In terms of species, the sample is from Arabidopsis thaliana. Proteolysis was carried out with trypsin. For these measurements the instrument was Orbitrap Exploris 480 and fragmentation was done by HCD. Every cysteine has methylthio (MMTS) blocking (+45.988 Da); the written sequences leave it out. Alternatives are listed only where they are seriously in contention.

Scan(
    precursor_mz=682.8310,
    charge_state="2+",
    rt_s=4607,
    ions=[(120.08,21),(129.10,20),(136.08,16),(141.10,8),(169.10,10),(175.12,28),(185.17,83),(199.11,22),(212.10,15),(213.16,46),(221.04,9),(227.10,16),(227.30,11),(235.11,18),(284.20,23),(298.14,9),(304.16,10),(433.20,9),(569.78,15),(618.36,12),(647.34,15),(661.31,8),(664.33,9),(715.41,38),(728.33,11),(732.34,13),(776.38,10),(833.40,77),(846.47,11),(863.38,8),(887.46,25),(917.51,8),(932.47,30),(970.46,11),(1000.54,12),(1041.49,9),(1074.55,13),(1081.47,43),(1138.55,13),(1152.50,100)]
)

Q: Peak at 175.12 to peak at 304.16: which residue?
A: A difference of 129.04 is observed; it matches glutamate (E), residue mass 129.04.

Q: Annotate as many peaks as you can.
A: y1 +R 175.12, y2 +E 304.16, y5 +TLE 647.34, y6 +E 776.38, y7 +G 833.40, y9 +CV 1081.47, y10 +A 1152.50, b2 +VI 213.16, b3 +A 284.20, b4 +C 433.20, a2 185.17, int(AC) 221.04

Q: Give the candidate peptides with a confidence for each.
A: VIACVGETLEER
Match confidence: high, 99%